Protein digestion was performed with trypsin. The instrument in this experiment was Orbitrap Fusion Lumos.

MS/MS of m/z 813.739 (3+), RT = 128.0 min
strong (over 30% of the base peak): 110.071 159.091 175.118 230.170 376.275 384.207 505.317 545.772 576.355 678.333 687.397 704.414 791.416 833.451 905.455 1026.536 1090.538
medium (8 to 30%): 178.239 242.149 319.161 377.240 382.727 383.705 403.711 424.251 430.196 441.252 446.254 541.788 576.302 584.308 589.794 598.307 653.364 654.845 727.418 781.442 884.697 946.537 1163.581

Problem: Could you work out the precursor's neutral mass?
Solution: M = (m/z − 1.00728) × 3 = 2438.195 Da.

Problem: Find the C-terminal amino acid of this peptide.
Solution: Lysine (K)

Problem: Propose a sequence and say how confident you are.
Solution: (tmt)-M(ox)VSDINNAWGC(cam)LEQAEK(tmt), probability 0.99

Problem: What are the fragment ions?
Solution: 376.28 [y1]; 230.17 [intact tag]; 505.32 [y2]; 159.09 [immonium W]; 1090.54 [b8]; 905.46 [b6]; 576.36 [y3]; 704.41 [y4]; 833.45 [y5]; 1026.54 [b8-CH4SO]; 678.33 [b4]; 791.42 [b5]; 1163.58 [y8]; 946.54 [y6]; 727.42 [b5-CH4SO]

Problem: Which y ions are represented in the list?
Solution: y1, y2, y3, y4, y5, y6 and y8.

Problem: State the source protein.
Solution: Actinin alpha 1 (ACTN1, A0ABI8ADT8), residues 369 to 385.

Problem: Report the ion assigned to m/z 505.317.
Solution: The peak at m/z 505.317 comes from y2, that is, the last 2 residues (EK), charge 1+.

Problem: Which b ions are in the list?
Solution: b4, b5, b6 and b8.